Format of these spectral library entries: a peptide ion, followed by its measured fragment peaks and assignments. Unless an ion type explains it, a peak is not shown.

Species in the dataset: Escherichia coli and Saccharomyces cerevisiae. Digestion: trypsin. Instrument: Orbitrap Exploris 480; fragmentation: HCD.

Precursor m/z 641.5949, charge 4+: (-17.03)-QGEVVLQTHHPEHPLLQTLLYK
129.103:310 <y1-H2O>,
130.087:216 <y1-NH3>,
136.076:456 <Imm-Y>,
147.113:652 <y1>,
169.061:267 <b2>,
270.108:207 <a3>,
298.104:595 <b3>,
310.176:552 <y2>,
369.176:958 <a4>,
397.172:674 <b4>,
544.841:792 <y9++>,
652.350:257 <y16+++>,
690.046:562 <y17+++>,
690.382:999 <y17+++ isotope>,
723.073:533 <y18+++>,
726.418:417 <y12++>,
794.939:441 <y13++>,
878.540:761 <y7>,
913.998:323 <y15++>,
991.631:210 <y8>,
1088.671:548 <y9>,
1451.815:195 <y12>
Conf.: 0.99

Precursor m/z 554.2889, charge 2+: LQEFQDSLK
120.081:666 <Imm-F>,
129.103:547 <y1-H2O>,
130.086:242 <y1-NH3>,
147.113:632 <y1>,
225.123:347 <b2-NH3>,
242.150:666 <b2>,
347.230:278 <y3>,
462.256:300 <y4>,
488.739:322 <y8-H2O++>,
573.284:277 <y5-NH3>,
737.378:623 <y6>,
866.429:999 <y7>,
977.461:551 <y8-NH3>
Conf.: 0.99

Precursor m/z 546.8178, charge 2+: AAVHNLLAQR
143.081:131 <b2>,
158.093:29 <y1-NH3>,
175.119:181 <y1>,
200.103:32 <internal-AQ>,
209.140:54 <internal-VH-CO>,
237.134:103 <internal-VH>,
242.151:28 <b3>,
252.108:128 <internal-HN>,
286.152:53 <y2-NH3>,
303.178:35 <y2>,
357.189:40 <y3-NH3>,
365.192:34 <internal-HNL>,
374.215:142 <y3>,
379.210:110 <b4>,
417.734:108 <y7-NH3++>,
426.246:818 <y7++>,
475.779:148 <y8++>,
487.299:235 <y4>,
493.250:93 <b5>,
511.302:62 <y9++>,
600.384:329 <y5>,
606.336:76 <b6>,
697.396:68 <y6-NH3>,
714.426:999 <y6>,
719.423:36 <b7>,
834.461:42 <y7-NH3>,
851.484:524 <y7>,
950.553:86 <y8>
Conf.: 0.99

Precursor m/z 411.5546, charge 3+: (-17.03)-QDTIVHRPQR
157.109:13 <y1-H2O>,
175.119:130 <y1>,
187.144:95 <internal-TI-CO>,
199.071:30 <a2>,
215.139:16 <internal-TI>,
227.066:37 <b2>,
237.134:28 <internal-VH>,
278.669:94 <y4++>,
294.168:18 <internal-HR>,
300.119:13 <a3>,
302.518:13 <y7+++>,
310.104:12 <b3-H2O>,
328.113:40 <b3>,
336.200:16 <y8+++>,
338.685:102 <y5-NH3++>,
347.199:518 <y5++>,
383.207:13 <y3-NH3>,
388.221:65 <y6-NH3++>,
393.235:12 <internal-VHR>,
396.733:999 <y6++>,
400.229:89 <y3>,
405.552:14 <prec-H2O+++>,
413.201:45 <a4>,
423.187:12 <b4-H2O>,
441.197:22 <b4>,
444.760:28 <y7-NH3++>,
453.275:247 <y7++>,
495.288:12 <y8-NH3++>,
503.799:122 <y8++>,
539.301:26 <y4-NH3>,
561.309:37 <y9++>,
676.366:36 <y5-NH3>
Conf.: 0.99

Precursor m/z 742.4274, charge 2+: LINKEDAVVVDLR
199.180:547 <a2>,
227.177:328 <b2>,
243.143:347 <internal-NK>,
288.204:999 <y2>,
572.321:209 <y10++>,
601.365:277 <y5>,
629.345:231 <y11++>,
700.438:228 <y6>,
771.469:374 <y7>,
886.500:436 <y8>,
1015.541:826 <y9>,
1143.634:269 <y10>,
1257.673:328 <y11>
Conf.: 0.99

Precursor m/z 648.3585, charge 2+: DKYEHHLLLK
129.102:999 <y1-H2O>,
130.087:282 <y1-NH3>,
147.113:504 <y1>,
226.118:227 <b2-H2O>,
242.187:86 <y2-H2O>,
244.130:182 <b2>,
260.197:343 <y2>,
373.284:151 <y3>,
405.678:112 <b6++>,
407.194:102 <b3>,
462.221:185 <b7++>,
486.366:113 <y4>,
518.764:238 <b8++>,
526.799:114 <y8++>,
575.308:133 <b9++>,
590.843:215 <y9++>,
623.422:185 <y5>,
639.353:89 <prec-H2O++>,
639.842:89 <prec-NH3++>,
673.295:90 <b5>,
760.480:270 <y6>,
889.525:290 <y7>,
895.445:94 <a7>,
923.440:203 <b7>,
1019.498:86 <b8-NH3>,
1036.519:199 <b8>,
1037.522:204 <b8 isotope>,
1052.580:330 <y8>,
1149.608:135 <b9>
Conf.: 0.99